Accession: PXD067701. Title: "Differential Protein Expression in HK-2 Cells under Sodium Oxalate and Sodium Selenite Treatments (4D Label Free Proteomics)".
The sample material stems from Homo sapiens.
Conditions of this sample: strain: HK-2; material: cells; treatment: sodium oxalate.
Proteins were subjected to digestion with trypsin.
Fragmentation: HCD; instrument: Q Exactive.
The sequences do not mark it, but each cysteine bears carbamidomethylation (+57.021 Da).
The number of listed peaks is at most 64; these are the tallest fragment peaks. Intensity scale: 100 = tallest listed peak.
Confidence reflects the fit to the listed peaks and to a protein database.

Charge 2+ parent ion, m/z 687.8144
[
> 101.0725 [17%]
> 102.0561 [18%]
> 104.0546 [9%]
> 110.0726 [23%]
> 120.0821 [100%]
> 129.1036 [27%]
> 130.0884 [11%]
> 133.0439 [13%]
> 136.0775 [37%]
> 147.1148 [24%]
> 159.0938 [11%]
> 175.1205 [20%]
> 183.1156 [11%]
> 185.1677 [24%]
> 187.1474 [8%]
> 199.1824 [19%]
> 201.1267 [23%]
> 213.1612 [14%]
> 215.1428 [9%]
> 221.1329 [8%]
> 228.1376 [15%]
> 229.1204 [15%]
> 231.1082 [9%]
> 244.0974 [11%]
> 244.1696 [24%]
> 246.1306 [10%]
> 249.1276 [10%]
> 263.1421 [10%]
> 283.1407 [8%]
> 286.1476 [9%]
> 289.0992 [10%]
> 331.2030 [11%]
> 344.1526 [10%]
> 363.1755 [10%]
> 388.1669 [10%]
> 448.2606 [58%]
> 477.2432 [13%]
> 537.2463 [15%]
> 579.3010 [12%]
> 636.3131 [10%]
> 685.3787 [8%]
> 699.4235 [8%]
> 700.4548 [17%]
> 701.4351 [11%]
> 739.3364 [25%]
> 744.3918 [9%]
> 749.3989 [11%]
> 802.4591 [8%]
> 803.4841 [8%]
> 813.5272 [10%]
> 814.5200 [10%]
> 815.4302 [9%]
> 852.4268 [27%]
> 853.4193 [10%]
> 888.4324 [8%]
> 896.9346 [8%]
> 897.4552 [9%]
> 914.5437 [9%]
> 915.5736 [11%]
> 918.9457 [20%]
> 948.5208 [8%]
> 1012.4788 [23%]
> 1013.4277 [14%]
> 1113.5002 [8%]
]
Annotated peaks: 147.1148 = y1+ | 448.2606 = y4+ | 579.3010 = y5+ | 739.3364 = y6+ | 852.4268 = y7+ | 1113.5002 = y9+ | 363.1755 = b4+ | 129.1036 = y1-H2O+ | 130.0884 = y1-NH3+ | 104.0546 = imm M | 120.0821 = imm F | 133.0439 = imm C(cam)
Peptide call: GGFTCLCMPGFK
Reliability: very strong
Other possibilities: none in contention
Calculated monoisotopic mass: 1373.5930 Da | Precursor error: +15.4 ppm | Intensity explained: 33% | Cleavages seen: 7 of 11 | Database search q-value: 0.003 | Protein: Neurogenic locus notch homolog protein 2 (NOTCH2, Q04721) | Position in protein: 476-487 | Taxon: Homo sapiens | Measured neutral mass: 1373.614 Da | Order taken from the database: G1-F3, P9-F11